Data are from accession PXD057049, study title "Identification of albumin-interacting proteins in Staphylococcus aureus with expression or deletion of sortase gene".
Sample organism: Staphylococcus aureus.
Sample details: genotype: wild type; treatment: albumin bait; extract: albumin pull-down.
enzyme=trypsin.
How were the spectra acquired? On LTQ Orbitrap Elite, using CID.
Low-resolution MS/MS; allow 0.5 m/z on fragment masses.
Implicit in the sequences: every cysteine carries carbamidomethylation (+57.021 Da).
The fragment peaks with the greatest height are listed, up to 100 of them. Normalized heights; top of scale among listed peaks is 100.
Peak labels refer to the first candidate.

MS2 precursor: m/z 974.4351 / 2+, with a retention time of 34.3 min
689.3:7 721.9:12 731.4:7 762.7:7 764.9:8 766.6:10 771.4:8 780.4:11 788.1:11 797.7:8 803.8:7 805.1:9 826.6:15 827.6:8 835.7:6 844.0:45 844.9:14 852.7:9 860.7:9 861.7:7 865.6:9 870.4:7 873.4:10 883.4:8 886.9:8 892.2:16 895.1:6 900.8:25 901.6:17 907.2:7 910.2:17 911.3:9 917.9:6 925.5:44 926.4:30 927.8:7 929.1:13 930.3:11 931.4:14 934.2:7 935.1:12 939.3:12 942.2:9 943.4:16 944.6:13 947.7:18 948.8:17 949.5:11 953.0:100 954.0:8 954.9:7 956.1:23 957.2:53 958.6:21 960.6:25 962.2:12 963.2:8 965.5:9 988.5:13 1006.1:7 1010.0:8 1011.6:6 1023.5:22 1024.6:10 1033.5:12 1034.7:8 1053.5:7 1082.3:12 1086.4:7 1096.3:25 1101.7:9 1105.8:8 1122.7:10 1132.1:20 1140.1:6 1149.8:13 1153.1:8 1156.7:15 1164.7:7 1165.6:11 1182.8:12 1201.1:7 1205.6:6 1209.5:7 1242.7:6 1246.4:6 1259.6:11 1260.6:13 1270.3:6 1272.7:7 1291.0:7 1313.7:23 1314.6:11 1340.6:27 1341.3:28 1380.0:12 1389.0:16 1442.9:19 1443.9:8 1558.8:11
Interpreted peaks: {"y8": 1023.5, "y9": 1122.7, "y10": 1259.6, "y13": 1558.8, "b7": 826.6, "b8": 925.5, "b10": 1182.8, "b11": 1313.7, "b14^2": 844.0, "y10-NH3": 1242.7, "b10-H2O": 1164.7, "prec-H2O^2": 965.5, "b7 M+1": 827.6, "b8 M+1": 926.4, "y8 M+1": 1024.6, "b11 M+1": 1314.6}
Rank 1: IFEVAEHVKEMEEDNE
Certainty: 0.99
Modifications: none; Calculated monoisotopic mass: 1946.8568 Da; Error: -0.6 ppm; Share of listed intensity explained: 20%; Bond coverage: 7 of 15; Neutral mass: 1946.856 Da; Order taken from the database: I1-E3, V4-E6, K9-E10, E12-D14, N15-E16